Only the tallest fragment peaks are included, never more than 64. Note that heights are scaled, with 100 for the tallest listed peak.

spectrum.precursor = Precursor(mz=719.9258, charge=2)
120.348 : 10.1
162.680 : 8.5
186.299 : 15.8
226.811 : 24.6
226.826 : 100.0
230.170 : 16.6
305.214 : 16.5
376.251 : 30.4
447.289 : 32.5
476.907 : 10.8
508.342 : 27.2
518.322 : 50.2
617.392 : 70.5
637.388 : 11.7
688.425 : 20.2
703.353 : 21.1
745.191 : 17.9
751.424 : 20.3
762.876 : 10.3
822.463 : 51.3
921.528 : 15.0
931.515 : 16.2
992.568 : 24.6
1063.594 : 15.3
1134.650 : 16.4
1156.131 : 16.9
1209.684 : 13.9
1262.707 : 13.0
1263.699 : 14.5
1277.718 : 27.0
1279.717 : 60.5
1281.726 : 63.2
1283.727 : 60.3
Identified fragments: 617.392 is b(4); 822.463 is y(5); 518.322 is b(3); 447.289 is b(2); 376.251 is b(1); 508.342 is y(2); 992.568 is y(7); 751.424 is y(4); 688.425 is b(5); 305.214 is intact tag; 931.515 is b(7); 1063.594 is y(8); 921.528 is y(6); 637.388 is y(3)
Best match: [TMTpro]-AAAVANQ[Deamidated]GK[TMTpro] - 0.99
Molecular formula: C50[13C]14H109N13[15N]4O19
Explained intensity: 44%
Backbone bonds with an ion: 7 of 8
Neutral mass: 1437.837 Da
Residues whose order the peaks leave open: G8-K9

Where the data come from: enzyme=trypsin. MS/MS acquired on Orbitrap Fusion Lumos.